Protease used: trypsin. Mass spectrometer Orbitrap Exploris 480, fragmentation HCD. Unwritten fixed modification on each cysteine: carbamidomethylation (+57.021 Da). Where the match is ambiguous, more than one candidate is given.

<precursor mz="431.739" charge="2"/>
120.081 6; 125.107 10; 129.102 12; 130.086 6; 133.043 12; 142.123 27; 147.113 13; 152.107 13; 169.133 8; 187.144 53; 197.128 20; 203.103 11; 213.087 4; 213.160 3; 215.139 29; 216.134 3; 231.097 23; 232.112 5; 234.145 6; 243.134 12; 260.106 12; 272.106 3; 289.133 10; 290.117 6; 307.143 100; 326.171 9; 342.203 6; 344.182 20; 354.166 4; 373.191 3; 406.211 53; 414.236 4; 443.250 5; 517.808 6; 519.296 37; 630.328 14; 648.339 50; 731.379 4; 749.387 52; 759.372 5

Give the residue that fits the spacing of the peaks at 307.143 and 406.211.
Spacing 99.068 -> valine (V), residue mass 99.068.

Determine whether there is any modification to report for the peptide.
No, there is none to report.

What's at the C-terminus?
Lysine, K.

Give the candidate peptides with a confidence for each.
LTEIVCK
Estimated confidence: confident
Other candidates: none close

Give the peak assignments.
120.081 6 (n/a); 125.107 10 (n/a); 129.102 12 (y1-H2O); 130.086 6 (y1-NH3); 133.043 12 (Imm-C(cam)); 142.123 27 (n/a); 147.113 13 (y1); 152.107 13 (n/a); 169.133 8 (n/a); 187.144 53 (a2); 197.128 20 (b2-H2O); 203.103 11 (internal TE-CO); 213.087 4 (internal TE-H2O); 213.160 3 (internal IV); 215.139 29 (b2); 216.134 3 (n/a); 231.097 23 (internal TE); 232.112 5 (internal VC-CO); 234.145 6 (n/a); 243.134 12 (internal EI); 260.106 12 (internal VC); 272.106 3 (n/a); 289.133 10 (y2-H2O); 290.117 6 (y2-NH3); 307.143 100 (y2); 326.171 9 (b3-H2O); 342.203 6 (internal EIV); 344.182 20 (b3); 354.166 4 (n/a); 373.191 3 (internal IVC); 406.211 53 (y3); 414.236 4 (n/a); 443.250 5 (internal TEIV); 517.808 6 (n/a); 519.296 37 (y4); 630.328 14 (y5-H2O); 648.339 50 (y5); 731.379 4 (y6-H2O); 749.387 52 (y6); 759.372 5 (n/a)

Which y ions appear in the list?
y1, y2, y3, y4, y5 and y6.

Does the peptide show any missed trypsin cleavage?
None present.

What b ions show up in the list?
b2 and b3.

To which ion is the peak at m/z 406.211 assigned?
That's y3 at m/z 406.211, in other words the last 3 residues (VCK), charge 1+.